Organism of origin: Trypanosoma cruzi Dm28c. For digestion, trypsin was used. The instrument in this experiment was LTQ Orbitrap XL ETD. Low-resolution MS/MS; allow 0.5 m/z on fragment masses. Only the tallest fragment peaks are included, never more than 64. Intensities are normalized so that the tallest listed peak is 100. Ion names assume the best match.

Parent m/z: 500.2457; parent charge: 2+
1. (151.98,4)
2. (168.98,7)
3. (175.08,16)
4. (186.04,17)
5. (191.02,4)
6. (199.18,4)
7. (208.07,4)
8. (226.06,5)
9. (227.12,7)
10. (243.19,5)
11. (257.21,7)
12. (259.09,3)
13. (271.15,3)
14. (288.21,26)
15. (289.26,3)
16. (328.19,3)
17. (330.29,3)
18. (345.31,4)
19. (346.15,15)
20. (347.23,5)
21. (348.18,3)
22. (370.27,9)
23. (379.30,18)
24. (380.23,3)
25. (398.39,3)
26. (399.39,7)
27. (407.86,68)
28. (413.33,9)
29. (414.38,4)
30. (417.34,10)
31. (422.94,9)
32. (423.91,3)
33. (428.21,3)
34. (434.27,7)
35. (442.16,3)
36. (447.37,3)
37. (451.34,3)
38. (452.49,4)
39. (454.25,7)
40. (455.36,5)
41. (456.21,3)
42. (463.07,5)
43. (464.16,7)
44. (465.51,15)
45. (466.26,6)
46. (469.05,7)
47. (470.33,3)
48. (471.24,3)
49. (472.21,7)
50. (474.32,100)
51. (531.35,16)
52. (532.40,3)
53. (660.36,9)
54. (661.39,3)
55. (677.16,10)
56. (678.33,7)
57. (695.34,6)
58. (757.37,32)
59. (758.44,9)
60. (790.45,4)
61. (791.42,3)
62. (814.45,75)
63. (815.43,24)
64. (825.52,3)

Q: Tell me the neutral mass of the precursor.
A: Applying (m/z − 1.00728) × 2 yields 998.477 Da.

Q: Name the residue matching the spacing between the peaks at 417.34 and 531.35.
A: Observed difference: 114.01. Matching residue: asparagine (N). Residue mass: 114.04.

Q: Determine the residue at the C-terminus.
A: R = arginine.

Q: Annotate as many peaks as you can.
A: y1 +R 175.08; y2 +I 288.21; y3 +E 417.34; y4 +N 531.35; y5 +E 660.36; y6 +P 757.37; y6++ 379.30; y7 +G 814.45; y7++ 407.86; b2 +GQ 186.04; b3 +G 243.19; b8 825.52; y2-NH3 271.15; y6-H2O++ 370.27; b2-NH3 168.98; b3-NH3 226.06; b5-H2O 451.34; b7-NH3 695.34; y4 isotope 532.40; y5 isotope 661.39; y6 isotope 758.44; y7 isotope 815.43

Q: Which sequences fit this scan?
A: GQGPENEIR (very strong, 99%)

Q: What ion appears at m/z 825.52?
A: At m/z 825.52: b8, corresponding to the first 8 residues (GQGPENEI), charge 1+.

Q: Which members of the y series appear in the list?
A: y1, y2, y3, y4, y5, y6 and y7.

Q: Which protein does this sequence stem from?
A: DNA/RNA-binding protein Alba-like domain-containing protein (ECC02_002495, A0A7J6YC52), residues 23 to 31 (shared; other genes: 5).

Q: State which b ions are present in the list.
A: b2, b3 and b8.